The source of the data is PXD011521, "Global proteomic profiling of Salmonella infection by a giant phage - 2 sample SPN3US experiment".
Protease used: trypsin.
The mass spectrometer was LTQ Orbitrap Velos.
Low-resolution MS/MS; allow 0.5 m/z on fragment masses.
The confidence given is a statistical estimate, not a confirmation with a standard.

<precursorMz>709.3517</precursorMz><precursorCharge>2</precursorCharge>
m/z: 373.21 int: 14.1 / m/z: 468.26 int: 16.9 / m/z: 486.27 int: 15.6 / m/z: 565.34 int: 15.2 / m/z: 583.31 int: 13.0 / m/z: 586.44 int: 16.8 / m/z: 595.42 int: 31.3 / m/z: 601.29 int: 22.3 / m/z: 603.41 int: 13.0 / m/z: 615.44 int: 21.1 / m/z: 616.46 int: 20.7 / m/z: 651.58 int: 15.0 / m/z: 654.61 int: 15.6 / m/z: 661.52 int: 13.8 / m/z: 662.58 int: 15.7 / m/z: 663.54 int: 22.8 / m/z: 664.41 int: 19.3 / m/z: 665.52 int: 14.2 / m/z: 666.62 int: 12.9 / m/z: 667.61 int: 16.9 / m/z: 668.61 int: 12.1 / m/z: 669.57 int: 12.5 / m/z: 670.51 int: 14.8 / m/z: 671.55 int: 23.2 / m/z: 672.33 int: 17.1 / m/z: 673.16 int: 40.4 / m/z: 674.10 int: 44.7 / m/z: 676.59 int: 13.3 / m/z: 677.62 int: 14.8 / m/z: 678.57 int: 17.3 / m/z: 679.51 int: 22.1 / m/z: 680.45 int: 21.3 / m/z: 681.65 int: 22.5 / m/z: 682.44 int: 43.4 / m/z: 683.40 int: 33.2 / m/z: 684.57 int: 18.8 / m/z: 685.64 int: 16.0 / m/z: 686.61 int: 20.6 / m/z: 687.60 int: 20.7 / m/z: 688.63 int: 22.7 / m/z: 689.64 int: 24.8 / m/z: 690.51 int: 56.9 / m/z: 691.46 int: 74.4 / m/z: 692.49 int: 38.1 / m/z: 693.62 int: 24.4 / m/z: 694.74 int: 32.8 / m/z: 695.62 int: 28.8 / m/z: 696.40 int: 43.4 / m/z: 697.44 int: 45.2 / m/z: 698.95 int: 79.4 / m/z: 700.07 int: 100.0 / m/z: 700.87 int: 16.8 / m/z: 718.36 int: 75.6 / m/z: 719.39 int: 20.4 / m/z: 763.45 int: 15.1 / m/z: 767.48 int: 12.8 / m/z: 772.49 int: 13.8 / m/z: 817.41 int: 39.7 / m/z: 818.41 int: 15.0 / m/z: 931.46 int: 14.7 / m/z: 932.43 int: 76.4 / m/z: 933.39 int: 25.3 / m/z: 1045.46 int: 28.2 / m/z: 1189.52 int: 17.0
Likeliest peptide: DLGSLDVN[Deamidated]DVIEK
Match confidence: 95%
Not ruled out: none
Modified residues: deamidation on N8
Theoretical neutral mass: 1416.6984 Da
Cleavages seen: 6 of 12
Precursor neutral mass: 1416.689 Da
Order taken from the database: D1-L2, G3-S4, D9-K13
Interpreted peaks:
m/z 700.07: precursor-H2O++
m/z 932.43: y_8
m/z 718.36: y_6
m/z 817.41: y_7
m/z 595.42: y_11++
m/z 1045.46: y_9
m/z 933.39: y_8 iso1
m/z 601.29: b_6
m/z 719.39: y_6 iso1
m/z 1189.52: y_11
m/z 468.26: b_5-H2O
m/z 486.27: b_5
m/z 818.41: y_7 iso1
m/z 373.21: b_4
m/z 583.31: b_6-H2O
m/z 603.41: y_5